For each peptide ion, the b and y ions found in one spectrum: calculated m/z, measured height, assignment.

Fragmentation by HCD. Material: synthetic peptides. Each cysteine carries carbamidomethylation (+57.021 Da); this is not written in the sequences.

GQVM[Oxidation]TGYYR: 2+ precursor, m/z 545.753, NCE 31
175.119	11	y1+
186.087	100	b2+
285.156	22	b3+
338.182	11	y2+
403.679	6	y6++
432.191	4	b4+
453.213	12	y7++
501.246	8	y3+
558.267	42	y4+
659.315	87	y5+
806.350	69	y6+
905.419	59	y7+

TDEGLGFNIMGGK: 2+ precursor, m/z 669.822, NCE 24
147.113	2	y1+
204.134	4	y2+
217.082	35	b2+
261.156	22	y3+
346.124	16	b3+
392.196	18	y4+
403.146	18	b4+
468.752	2	y9++
497.263	1	y10++
505.280	5	y5+
516.230	18	b5+
561.784	11	y11++
573.251	2	b6+
619.323	16	y6+
720.320	3	b7+
766.392	17	y7+
823.413	100	y8+
834.363	1	b8+
936.497	14	y9+
947.447	4	b9+
993.519	33	y10+
1078.487	2	b10+
1122.561	16	y11+
1237.588	2	y12+

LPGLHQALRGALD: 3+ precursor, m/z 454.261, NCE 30
134.045	13	y1+
211.144	4	b2+
247.129	3	y2+
268.166	4	b3+
422.238	2	y8++
490.767	26	y9++
531.289	4	y5+
547.309	5	y10++
557.828	30	b11++
575.820	15	y11++
614.370	3	b12++
624.346	100	y12++
644.373	8	y6+
715.410	18	y7+
843.468	18	y8+
980.527	7	y9+

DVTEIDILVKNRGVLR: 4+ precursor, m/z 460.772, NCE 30
175.119	9	y1+
215.103	22	b2+
288.203	1	y2+
316.150	3	b3+
352.233	2	y9+++
357.722	3	y6++
389.928	13	y10+++
421.770	13	y7++
428.270	6	y11+++
444.293	2	y4+
465.965	29	y12+++
471.304	28	y8++
508.979	11	y13+++
527.846	39	y9++
542.661	67	y14+++
584.388	31	y10++
641.901	83	y11++
698.443	100	y12++
762.965	10	y13++

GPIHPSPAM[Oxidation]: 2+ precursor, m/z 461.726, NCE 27
155.081	8	b2+
166.053	100	y1+
237.090	14	y2+
268.166	2	b3+
334.143	31	y3+
343.685	7	b7++
379.203	8	b8++
405.224	43	b4+
421.175	4	y4+
433.215	4	y8++
502.277	5	b5+
518.228	21	y5+
589.309	22	b6+
655.287	5	y6+
686.362	5	b7+
757.399	92	b8+
768.371	6	y7+

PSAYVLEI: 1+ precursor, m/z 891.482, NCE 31
185.092	13	b2+
256.129	59	b3+
261.145	3	y2+
374.229	2	y3+
419.193	100	b4+
518.261	61	b5+
631.345	22	b6+
760.388	12	b7+

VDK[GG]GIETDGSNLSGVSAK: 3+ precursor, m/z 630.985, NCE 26
147.113	8	y1+
215.103	9	b2+
218.150	5	y2+
305.182	23	y3+
314.177	2	b5++
331.198	4	y7++
378.698	4	b6++
388.219	3	y8++
404.250	3	y4+
429.222	2	b7++
431.735	2	y9++
457.241	8	b3+
461.272	31	y5+
486.735	4	b8++
514.262	4	b4+
515.246	5	b9++
517.759	3	y11++
548.304	100	y6+
558.762	3	b10++
568.283	10	y12++
615.784	7	b11++
627.346	24	b5+
632.804	3	y13++
661.388	37	y7+
672.326	13	b12++
744.352	3	b14++
756.389	22	b6+
775.431	36	y8+
838.926	11	y16++
857.436	7	b7+
862.463	16	y9+
896.440	7	y17++
919.484	30	y10+
972.463	10	b8+
1029.485	4	b9+
1034.511	17	y11+
1116.517	6	b10+
1135.559	9	y12+
1230.560	7	b11+

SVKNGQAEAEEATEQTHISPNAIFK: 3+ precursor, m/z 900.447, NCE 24
147.113	15	y1+
187.108	12	b2+
294.181	58	y2+
315.203	17	b3+
407.265	10	y3+
429.246	27	b4+
486.267	8	b5+
513.790	15	y9++
564.314	13	y10++
614.326	19	b6+
628.343	10	y11++
685.363	12	b7+
689.398	25	y6+
692.865	4	y12++
743.388	6	y13++
776.430	69	y7+
778.907	19	y14++
786.860	6	b15++
814.405	10	b8+
837.384	10	b16++
843.428	15	y15++
885.442	12	b9+
889.514	42	y8+
905.914	35	b17++
907.950	12	y16++
943.468	31	y17++
962.456	48	b18++
1005.972	25	b19++
1007.989	35	y18++
1014.485	8	b10+
1026.573	27	y9+
1043.508	60	y19++
1107.537	19	y20++
1111.520	6	b21++
1127.621	12	y10+
1136.048	48	y21++
1143.528	10	b11+
1147.038	25	b22++
1193.069	100	y22++
1203.580	44	b23++
1214.565	6	b12+
1255.679	6	y11+
1257.117	17	y23++
1277.114	15	b24++
1384.722	6	y12+
1485.770	8	y13+

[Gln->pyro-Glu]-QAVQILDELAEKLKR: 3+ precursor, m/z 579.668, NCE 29
175.119	4	y1+
183.076	2	b2+
282.145	16	b3+
303.214	1	y2+
372.740	2	y6++
410.203	26	b4+
416.298	2	y3+
429.282	3	y7++
493.803	11	y8++
523.287	9	b5+
544.393	3	y4+
551.317	31	y9++
607.859	100	y10++
664.401	81	y11++
673.436	3	y5+
728.430	34	y12++
744.473	5	y6+
777.964	2	y13++
857.557	2	y7+
986.599	1	y8+
1101.626	2	y9+
1214.710	1	y10+

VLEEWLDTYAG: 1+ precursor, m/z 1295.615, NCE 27
213.160	13	b2+
342.202	23	b3+
471.245	55	b4+
639.298	18	y6+
657.324	100	b5+
770.408	72	b6+
825.378	12	y7+
885.435	44	b7+
986.483	54	b8+
1149.546	30	b9+
1220.583	14	b10+